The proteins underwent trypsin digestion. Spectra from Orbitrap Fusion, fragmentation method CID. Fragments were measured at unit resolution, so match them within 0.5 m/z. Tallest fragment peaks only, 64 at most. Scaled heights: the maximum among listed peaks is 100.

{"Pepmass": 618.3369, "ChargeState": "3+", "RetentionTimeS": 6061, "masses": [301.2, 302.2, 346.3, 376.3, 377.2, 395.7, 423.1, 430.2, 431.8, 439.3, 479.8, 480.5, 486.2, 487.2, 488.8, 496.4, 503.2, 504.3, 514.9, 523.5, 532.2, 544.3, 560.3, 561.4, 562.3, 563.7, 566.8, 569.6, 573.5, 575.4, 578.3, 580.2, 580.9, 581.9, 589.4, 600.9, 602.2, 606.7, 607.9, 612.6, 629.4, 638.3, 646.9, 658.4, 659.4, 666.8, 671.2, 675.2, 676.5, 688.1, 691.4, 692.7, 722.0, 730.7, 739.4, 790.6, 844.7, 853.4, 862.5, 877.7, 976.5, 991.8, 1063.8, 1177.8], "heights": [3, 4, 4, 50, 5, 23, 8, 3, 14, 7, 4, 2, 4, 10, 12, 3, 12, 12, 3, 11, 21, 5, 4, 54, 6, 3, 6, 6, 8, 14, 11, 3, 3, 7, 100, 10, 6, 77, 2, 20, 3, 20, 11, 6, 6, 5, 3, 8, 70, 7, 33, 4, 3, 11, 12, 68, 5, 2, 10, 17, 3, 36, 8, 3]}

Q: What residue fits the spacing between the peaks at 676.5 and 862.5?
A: It works out to 186.0, which fits tryptophan (W) (residue mass 186.1).

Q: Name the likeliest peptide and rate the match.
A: (tmt)-YGQIVSNWDGQK(tmt)
Confidence: 99%

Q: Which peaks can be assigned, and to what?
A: y1 376.3, y2 504.3, y3 561.4, y4 676.5, y5 862.5, y5 2+ 431.8, y6 976.5, y6 2+ 488.8, y7 1063.8, y7 2+ 532.2, y8 2+ 581.9, b3 578.3, b4 691.4, b5 790.6, b5 2+ 395.7, b6 877.7, b6 2+ 439.3, b7 2+ 496.4, b8 1177.8, b8 2+ 589.4, b9 2+ 646.9, b11 2+ 739.4, y3-NH3 544.3, y4-H2O 658.4, y7-H2O 2+ 523.5, b3-H2O 560.3, b7-H2O 2+ or y2-NH3 487.2, b11-H2O 2+ or y11 2+ 730.7, parent-H2O 3+ 612.6, y1 iso1 377.2, y3 iso1 562.3

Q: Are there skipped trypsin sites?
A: Missed sites: 0.